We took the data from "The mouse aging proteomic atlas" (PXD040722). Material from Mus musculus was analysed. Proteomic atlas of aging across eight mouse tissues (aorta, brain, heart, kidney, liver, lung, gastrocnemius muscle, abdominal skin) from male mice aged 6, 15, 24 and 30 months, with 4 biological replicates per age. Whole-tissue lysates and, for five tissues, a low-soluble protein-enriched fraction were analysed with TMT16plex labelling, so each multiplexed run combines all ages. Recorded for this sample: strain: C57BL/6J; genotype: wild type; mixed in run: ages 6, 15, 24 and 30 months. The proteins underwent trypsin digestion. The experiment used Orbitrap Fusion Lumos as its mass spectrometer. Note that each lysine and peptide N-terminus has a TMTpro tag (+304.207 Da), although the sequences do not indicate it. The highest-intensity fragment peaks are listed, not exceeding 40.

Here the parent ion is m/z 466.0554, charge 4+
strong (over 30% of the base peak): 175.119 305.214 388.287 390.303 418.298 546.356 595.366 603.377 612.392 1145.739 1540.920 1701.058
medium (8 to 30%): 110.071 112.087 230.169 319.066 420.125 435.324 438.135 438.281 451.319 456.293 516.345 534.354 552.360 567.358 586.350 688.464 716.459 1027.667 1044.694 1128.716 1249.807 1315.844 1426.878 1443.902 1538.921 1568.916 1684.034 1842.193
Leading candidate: IQGITKPAIRR
Reliability: very high, 99%
PTMs: only the fixed ones
Formula: C71[13C]14H151N21[15N]4O20
Theoretical neutral mass: 1860.1918 Da
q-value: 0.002
From protein: Histone H4 (H4c1, P62806)
Residues: 27-37
Taxon: Mus musculus
Measured neutral mass: 1860.192 Da
Order taken from the database: P7-R10
Interpreted peaks: Imm-R-NH3 (112.087), y1+ (175.119), intact tag (305.214), a1+ (390.303), b1+ (418.298), int(PAIR) (438.281), int(TK-H2O) (516.345), int(TK) (534.354), b2+ (546.356), b3-NH3+ (586.350), y5-NH3+ (595.366), b3+ (603.377), y5+ (612.392), a4+ (688.464), b4+ (716.459), y6-NH3+ (1027.667), y6+ (1044.694), y7-NH3+ (1128.716), y7+ (1145.739), b6+ (1249.807), y9+ (1315.844), y10-NH3+ (1426.878), y10+ (1443.902)